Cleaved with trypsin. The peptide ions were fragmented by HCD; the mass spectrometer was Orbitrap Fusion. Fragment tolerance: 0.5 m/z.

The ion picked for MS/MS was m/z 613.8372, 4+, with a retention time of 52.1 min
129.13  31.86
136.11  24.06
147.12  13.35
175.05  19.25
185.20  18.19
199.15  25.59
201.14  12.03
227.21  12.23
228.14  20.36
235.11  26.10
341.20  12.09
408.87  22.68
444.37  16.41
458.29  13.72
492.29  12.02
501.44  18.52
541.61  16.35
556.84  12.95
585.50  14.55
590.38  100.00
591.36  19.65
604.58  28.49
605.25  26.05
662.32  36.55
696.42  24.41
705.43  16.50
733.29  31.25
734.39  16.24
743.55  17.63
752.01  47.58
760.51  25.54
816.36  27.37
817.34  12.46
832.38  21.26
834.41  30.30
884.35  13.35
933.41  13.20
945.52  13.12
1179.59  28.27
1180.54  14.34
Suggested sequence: RGDYLGATVQVIPHITN[Deamidated]AIKER [highly likely, 85%]
PTMs: deamidation on N17 | Bonds covered: 11 of 21 | Order taken from the database: R1-Y4, V11-I12, P13-H14, T16-E21
Fragment ions: 129.13 [a1] | 136.11 [imm Y] | 175.05 [y1] | 492.29 [b4] | 590.38 [y10²⁺] | 605.25 [b5] | 662.32 [b6] | 696.42 [y12²⁺] | 733.29 [b7] | 734.39 [b7+i] | 760.51 [y13²⁺] | 816.36 [b8-H2O] | 832.38 [y7] | 834.41 [b8] | 933.41 [b9] | 945.52 [y8] | 1179.59 [y10] | 1180.54 [y10+i]